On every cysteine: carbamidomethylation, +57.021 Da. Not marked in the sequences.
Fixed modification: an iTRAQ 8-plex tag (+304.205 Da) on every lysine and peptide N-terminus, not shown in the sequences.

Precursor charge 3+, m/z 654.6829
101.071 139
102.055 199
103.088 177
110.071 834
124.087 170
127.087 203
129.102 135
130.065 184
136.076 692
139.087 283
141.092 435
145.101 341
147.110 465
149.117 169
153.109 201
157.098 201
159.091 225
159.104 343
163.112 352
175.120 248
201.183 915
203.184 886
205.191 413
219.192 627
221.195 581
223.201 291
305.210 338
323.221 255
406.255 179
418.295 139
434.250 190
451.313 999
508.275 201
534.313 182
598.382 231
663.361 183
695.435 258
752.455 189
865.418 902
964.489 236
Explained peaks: y1 at 451.313, y2 at 598.382, y3 at 695.435, y4 at 752.455, b1 at 406.255, b2 at 534.313, b3 at 663.361, b5 at 865.418, b6 at 964.489, Q immonium at 101.071, E immonium at 102.055, cleaved tag at 305.210
ID: TQESDVM[Oxidation]VGPFK
Probability: 99%
Molecular formula: C72[13C]14H140N20[15N]2O27S | Calculated mass: 1961.0389 Da | Precursor error: -6.1 ppm | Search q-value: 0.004 | Measured neutral mass: 1961.027 Da | Peptide ends: one end was not made by the enzyme | Residues the ladder does not order: S4-D5, M7-V8

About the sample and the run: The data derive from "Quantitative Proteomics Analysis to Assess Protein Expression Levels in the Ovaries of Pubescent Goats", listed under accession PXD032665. The sample was sourced from Capra hircus. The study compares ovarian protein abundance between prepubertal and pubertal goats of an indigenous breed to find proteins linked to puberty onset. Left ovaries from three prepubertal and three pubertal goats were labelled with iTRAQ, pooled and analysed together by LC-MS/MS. Sample conditions: strain: Anhui white goat; material: ovary; itraq mix: prepubertal and pubertal ovaries. Protease used: trypsin. The spectra were recorded on Q Exactive HF.